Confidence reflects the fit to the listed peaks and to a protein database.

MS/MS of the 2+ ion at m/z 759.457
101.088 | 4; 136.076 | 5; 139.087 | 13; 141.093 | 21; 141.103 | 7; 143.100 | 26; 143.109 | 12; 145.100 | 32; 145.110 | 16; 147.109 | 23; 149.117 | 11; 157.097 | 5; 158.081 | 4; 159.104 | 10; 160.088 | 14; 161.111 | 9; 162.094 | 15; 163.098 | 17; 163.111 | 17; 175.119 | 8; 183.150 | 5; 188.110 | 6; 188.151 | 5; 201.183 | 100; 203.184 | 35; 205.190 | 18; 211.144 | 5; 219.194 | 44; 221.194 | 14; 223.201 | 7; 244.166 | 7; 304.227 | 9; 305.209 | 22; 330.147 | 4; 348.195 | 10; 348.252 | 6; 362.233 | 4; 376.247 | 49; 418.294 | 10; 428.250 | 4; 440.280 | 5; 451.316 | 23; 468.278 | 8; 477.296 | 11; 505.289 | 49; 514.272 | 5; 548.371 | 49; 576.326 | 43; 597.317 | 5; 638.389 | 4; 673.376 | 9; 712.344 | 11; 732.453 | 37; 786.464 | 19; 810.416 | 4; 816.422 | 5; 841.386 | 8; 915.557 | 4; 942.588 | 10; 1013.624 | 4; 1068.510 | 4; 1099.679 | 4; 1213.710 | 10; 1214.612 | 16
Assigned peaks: y1 +K[iTRAQ8plex] (451.316) | y2 +P (548.371) | y4 +PS (732.453) | y6 +PL (942.588) | y7 +A (1013.624) | b1 +[iTRAQ8plex]-A (376.247) | b2 +E (505.289) | b3 +A (576.326) | b4 +P (673.376) | b5 +L (786.464) | a1 (348.252) | a2 (477.296) | tag ion (305.209)
Suggested sequence: [iTRAQ8plex]-AEAPLPSPK[iTRAQ8plex] [very strong]
Matched intensity: 34%; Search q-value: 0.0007; Protein: Neuroblast differentiation-associated protein AHNAK (AHNAK, Q09666); Location: 5104-5112; Organism: Homo sapiens; Order not fixed by the main ion series: P6-S7

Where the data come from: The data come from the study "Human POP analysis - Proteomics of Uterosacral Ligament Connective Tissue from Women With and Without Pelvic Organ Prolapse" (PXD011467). The sample comes from Homo sapiens. Tissue ground in liquid nitrogen, extracted in SDS/DTT/Tris buffer at 95 °C with sonication, tryptic digestion, iTRAQ labelling, LC-MS/MS on a Q Exactive. Experimental condition: material: uterosacral ligament connective tissue. Cleavage enzyme: trypsin. What were the spectra measured on? Q Exactive.